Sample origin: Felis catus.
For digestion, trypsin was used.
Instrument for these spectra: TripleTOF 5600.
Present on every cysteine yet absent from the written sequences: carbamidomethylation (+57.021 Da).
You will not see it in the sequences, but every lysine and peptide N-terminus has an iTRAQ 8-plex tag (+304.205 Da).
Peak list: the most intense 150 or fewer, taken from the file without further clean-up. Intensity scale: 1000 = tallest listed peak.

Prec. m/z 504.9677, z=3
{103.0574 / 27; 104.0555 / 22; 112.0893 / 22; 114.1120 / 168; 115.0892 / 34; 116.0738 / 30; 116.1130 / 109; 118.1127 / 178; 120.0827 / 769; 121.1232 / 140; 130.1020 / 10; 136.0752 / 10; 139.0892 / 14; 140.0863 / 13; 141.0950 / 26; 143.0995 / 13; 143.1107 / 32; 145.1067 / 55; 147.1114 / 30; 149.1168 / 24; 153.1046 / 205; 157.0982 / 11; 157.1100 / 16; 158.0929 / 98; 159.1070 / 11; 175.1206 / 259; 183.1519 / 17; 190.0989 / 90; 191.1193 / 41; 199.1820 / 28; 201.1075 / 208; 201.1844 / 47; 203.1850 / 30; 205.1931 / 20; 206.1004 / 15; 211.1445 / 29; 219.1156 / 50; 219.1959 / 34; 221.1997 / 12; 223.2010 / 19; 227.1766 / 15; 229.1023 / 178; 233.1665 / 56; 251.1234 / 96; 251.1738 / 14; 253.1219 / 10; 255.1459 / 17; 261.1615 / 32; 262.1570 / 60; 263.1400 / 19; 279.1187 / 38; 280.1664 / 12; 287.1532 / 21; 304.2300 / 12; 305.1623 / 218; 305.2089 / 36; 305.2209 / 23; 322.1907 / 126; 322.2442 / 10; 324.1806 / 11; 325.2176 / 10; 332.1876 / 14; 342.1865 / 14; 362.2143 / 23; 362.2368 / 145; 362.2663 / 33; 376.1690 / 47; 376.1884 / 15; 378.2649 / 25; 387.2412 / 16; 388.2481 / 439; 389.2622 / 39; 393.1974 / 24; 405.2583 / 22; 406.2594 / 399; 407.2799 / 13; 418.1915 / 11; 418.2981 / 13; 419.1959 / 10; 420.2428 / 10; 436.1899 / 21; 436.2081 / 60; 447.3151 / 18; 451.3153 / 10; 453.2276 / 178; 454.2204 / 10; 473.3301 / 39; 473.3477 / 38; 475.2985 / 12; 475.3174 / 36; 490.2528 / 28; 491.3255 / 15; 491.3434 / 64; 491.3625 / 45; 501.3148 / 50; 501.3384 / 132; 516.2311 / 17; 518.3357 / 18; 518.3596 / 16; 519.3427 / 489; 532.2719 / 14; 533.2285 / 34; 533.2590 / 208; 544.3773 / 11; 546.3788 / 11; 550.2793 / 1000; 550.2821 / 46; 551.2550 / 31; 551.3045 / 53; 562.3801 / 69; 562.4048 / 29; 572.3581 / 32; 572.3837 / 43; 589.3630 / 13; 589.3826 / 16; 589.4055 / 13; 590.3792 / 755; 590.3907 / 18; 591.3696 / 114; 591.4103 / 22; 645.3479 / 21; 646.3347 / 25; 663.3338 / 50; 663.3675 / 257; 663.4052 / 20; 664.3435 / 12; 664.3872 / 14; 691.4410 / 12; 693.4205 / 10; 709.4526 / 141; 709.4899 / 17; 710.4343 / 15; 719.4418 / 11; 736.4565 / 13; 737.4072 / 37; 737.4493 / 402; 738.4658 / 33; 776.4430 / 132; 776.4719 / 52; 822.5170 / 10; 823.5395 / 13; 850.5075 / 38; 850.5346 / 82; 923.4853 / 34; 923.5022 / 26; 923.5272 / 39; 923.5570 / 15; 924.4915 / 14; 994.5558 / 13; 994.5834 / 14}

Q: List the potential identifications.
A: TIAFLLPMFR [99%]

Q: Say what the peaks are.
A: immonium M = 104.0555, reporter ion = 114.1120, reporter ion = 116.1130, reporter ion = 118.1127, y1-H2O = 157.1100, y1-NH3 = 158.0929, y1 = 175.1206, internal LL-CO = 199.1820, internal PM-CO = 201.1075, internal LP = 211.1445, internal LL = 227.1766, internal PM = 229.1023, internal FL-CO = 233.1665, internal FL = 261.1615, y2-NH3 = 305.1623, y2 = 322.1907, y5++ = 332.1876, internal LPM = 342.1865, internal PMF = 376.1690, a1 = 378.2649, b1 = 406.2594, y3-NH3 = 436.2081, y3 = 453.2276, a2 = 491.3434, b2-H2O = 501.3384, b2 = 519.3427, y4-H2O = 532.2719, y4-NH3 = 533.2590, y4 = 550.2793, a3 = 562.3801, b3 = 590.3792, y5-NH3 = 646.3347, y5 = 663.3675, a4 = 709.4526, b4-H2O = 719.4418, b4 = 737.4493, y6 = 776.4430, b5 = 850.5346, y7 = 923.5272, y8 = 994.5558